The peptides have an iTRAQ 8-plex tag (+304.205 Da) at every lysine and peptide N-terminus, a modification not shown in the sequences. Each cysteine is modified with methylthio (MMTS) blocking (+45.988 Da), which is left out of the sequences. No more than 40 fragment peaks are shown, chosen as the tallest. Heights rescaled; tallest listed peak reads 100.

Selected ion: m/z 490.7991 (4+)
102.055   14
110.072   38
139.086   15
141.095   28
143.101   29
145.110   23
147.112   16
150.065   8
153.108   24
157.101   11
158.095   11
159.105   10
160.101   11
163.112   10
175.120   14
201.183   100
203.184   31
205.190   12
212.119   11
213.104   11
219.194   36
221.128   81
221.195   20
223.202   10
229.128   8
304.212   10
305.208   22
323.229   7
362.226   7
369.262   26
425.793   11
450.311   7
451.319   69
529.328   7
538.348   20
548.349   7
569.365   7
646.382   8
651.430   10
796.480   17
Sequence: KLENDTISK
Confidence: 98%
Alternative assignments: none found
Modifications: only the fixed ones; Molecular formula: C65[13C]21H150N21[15N]3O26; Calculated monoisotopic mass: 1959.1769 Da; Matched intensity: 18%; Source protein: Coiled-coil domain-containing protein 6 (CCDC6, Q16204); Protein positions: 180-188; Organism: Homo sapiens; Measured neutral mass: 1959.167 Da
Ions assigned:
102.055 → E immonium
369.262 → b1^2
451.319 → y1
538.348 → y2
646.382 → b6-H2O^2
651.430 → y3

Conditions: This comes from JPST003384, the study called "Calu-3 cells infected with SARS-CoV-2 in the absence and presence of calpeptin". In terms of species, the sample is from Homo sapiens. Cleaved with trypsin. Instrument of acquisition: TripleTOF 5600.